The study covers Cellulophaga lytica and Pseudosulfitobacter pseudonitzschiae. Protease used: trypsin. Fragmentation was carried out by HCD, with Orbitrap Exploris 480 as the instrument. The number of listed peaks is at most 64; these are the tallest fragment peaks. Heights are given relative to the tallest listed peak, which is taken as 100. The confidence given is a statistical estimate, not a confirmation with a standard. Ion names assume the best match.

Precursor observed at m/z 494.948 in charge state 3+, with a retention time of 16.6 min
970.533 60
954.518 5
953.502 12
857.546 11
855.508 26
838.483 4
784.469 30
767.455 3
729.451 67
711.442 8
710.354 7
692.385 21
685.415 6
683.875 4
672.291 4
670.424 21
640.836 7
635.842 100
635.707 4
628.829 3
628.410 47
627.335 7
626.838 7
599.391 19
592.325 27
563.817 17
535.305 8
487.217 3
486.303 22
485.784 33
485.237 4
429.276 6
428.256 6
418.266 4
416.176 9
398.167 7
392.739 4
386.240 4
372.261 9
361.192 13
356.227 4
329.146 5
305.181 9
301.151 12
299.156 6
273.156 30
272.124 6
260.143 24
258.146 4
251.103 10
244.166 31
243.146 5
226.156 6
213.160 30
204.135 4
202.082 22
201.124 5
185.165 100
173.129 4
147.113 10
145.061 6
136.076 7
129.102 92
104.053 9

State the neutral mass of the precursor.
1481.822 Da. Working: subtract the proton mass 1.00728 from the m/z, then multiply by 3.

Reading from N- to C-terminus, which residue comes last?
K, lysine.

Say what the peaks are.
147.113 [y1] | 244.166 [y2] | 372.261 [y3] | 486.303 [y4] | 599.391 [y5] | 670.424 [y6] | 784.469 [y7] | 392.739 [y7²⁺] | 855.508 [y8] | 428.256 [y8²⁺] | 970.533 [y9] | 535.305 [y10²⁺] | 563.817 [y11²⁺] | 592.325 [y12²⁺] | 635.842 [y13²⁺] | 692.385 [y14²⁺] | 213.160 [b2] | 129.102 [y1-H2O] | 226.156 [y2-H2O] | 838.483 [y8-NH3] | 953.502 [y9-NH3] | 626.838 [y13-H2O²⁺] | 627.335 [y13-NH3²⁺] | 683.875 [y14-NH3²⁺] | 185.165 [a2] | 145.061 [internal-SG] | 173.129 [internal-LS-CO] | 201.124 [internal-LS] | 202.082 [internal-SGG] | 243.146 [internal-NK] | 258.146 [internal-LSG] | 272.124 [internal-GVD] | 301.151 [internal-SGGV] | 329.146 [internal-GGVD] | 356.227 [internal-LNK]

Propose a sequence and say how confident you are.
VLSGGVDANALNKPK, 0.99
Likely also present: MKTPLISAK (2+, m/z 494.80): 260.143 [b2] | 305.181 [y3] | 361.192 [b3] | 418.266 [y4] | 729.451 [y7] | 857.546 [y8]